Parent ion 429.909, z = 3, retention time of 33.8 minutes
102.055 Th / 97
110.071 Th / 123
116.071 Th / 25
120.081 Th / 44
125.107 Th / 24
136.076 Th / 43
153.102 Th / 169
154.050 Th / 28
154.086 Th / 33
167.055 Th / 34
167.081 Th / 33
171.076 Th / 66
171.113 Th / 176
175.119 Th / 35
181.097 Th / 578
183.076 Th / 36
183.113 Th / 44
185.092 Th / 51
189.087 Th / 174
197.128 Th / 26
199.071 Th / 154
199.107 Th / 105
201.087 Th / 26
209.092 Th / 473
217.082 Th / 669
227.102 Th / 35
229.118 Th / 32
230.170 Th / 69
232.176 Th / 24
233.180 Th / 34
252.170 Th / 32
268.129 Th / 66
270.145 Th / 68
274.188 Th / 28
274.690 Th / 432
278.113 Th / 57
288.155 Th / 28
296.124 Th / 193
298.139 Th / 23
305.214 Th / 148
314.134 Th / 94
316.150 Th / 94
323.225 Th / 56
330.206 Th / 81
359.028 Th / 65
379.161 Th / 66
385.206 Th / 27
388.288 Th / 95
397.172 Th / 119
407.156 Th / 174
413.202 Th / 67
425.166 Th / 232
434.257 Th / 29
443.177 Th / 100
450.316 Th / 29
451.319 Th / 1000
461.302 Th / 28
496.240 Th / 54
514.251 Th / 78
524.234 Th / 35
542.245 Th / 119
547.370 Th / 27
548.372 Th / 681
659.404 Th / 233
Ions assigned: y1 451.319; y2 548.372; y2²⁺ 274.690; b2 227.102; b3 314.134; b4 443.177; b5 542.245; b2-H2O 209.092; b3-H2O 296.124; b4-H2O 425.166; b5-H2O 524.234; a1 102.055; a2 199.107; a5 514.251; int. PS-H2O 167.081; int. PS 185.092; int. SE-CO 189.087; int. VP 197.128; int. SE-H2O 199.071; int. SE 217.082; int. EV 229.118; int. SEV-H2O 298.139; int. SEV 316.150; int. PSEV 413.202; intact tag 305.214
Likeliest peptide: EPSEVPTPK(tmtpro) [99%]
Molecular formula: C51[13C]7H95N11[15N]2O19; Calculated mass: 1286.7043 Da; Share of listed intensity explained: 63%; Backbone bonds with an ion: 6 of 8; Measured neutral mass: 1286.705 Da; Order not fixed by the main ion series: E1-P2, P6-T7

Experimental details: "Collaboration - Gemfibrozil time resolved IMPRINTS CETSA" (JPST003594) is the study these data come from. Material from Homo sapiens was analysed. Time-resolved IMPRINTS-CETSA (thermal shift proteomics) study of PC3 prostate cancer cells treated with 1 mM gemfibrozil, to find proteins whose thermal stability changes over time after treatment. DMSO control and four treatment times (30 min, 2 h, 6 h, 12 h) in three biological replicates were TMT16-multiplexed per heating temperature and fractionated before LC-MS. Sample details: strain: PC3; fraction: 18. Enzymatic digestion was performed using trypsin. Spectra were recorded on Q Exactive using HCD fragmentation.